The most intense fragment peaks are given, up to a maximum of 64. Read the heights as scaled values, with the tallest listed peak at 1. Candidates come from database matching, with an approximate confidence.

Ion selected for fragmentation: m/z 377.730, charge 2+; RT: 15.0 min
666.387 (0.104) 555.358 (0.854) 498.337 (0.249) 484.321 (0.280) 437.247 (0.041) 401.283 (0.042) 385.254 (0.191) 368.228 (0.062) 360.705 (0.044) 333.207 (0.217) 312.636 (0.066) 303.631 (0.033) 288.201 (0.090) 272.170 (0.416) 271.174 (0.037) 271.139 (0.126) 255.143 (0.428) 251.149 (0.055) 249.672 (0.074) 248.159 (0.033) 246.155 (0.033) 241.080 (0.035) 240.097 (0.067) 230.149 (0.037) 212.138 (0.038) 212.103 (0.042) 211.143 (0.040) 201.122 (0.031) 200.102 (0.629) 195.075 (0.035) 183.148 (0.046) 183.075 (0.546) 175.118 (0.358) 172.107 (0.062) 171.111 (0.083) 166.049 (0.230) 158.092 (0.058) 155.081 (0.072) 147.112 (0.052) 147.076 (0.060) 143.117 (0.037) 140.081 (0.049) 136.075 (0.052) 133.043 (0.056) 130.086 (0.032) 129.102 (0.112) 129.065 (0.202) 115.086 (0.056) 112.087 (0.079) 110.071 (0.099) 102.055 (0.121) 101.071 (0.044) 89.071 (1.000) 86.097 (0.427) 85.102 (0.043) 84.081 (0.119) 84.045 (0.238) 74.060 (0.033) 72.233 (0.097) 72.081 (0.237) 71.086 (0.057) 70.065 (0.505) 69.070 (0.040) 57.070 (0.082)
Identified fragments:
175.118  y(1) +R
272.170  y(2) +P
385.254  y(3) +I
484.321  y(4) +V
555.358  y(5) +A
200.102  b(2) +AQ
271.139  b(3) +A
158.092  y(1)-17
255.143  y(2)-17
368.228  y(3)-17
666.387  y(6)-17
183.075  b(2)-17
172.107  a(2)
143.117  internal AV-28
171.111  internal AV
183.148  internal IP-28
211.143  internal IP
70.065  P immonium
72.081  V immonium
84.045  Q-17 immonium
86.097  L/I immonium
101.071  Q immonium
112.087  R-17 immonium
Matches:
1) AQAVIPR - firm
Mods: none; Theoretical neutral mass: 753.4497 Da; Matched intensity: 60%; Bonds covered: 5 of 6; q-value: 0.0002; Precursor neutral mass: 753.445 Da; Stretches of unproven order: A1-Q2

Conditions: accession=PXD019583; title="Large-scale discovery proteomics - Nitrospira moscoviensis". Sample: Nitrospira moscoviensis. Sample details: run type: fraction series; strain: M-1; genome: NZ_CP011801.1; material: cells; medium: NOB mineral salts medium with nitrite; setting: membrane bioreactor, steady state; extract: soluble protein fraction, high pH reversed-phase fractionated; fraction: high pH fraction 2. For digestion, trypsin was used. The instrument was Q Exactive.